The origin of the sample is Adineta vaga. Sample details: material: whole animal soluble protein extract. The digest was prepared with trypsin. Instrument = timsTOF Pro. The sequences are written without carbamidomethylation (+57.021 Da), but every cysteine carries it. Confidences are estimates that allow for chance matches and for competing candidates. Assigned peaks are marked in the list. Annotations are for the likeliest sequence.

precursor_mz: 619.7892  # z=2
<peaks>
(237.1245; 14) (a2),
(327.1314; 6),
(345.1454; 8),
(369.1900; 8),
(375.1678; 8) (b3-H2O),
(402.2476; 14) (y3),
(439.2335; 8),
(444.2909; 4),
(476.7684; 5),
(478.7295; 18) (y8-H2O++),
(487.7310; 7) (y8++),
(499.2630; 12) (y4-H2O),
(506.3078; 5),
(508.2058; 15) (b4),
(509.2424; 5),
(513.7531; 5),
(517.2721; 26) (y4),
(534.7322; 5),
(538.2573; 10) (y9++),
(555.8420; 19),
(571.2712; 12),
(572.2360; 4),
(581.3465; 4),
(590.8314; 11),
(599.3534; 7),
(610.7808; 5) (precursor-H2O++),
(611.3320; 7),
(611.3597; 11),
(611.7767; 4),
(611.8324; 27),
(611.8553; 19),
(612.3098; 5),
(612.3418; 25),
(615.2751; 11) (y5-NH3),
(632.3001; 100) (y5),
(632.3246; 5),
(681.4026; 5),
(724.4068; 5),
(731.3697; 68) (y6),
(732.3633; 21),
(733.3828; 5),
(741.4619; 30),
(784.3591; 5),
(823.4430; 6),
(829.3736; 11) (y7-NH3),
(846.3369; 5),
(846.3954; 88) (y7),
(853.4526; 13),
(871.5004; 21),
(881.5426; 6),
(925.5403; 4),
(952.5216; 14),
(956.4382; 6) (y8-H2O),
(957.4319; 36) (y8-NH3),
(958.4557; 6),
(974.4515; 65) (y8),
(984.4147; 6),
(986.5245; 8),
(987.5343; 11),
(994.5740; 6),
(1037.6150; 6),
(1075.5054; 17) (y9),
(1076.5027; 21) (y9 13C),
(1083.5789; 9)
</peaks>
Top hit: YTQDVDDNLR
Confidence: 99%
Precursor error: +5.1 ppm | Explained intensity: 57% | Bonds covered: 7 of 9 | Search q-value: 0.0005 | Precursor neutral mass: 1237.564 Da | Order not fixed by the main ion series: N8-R10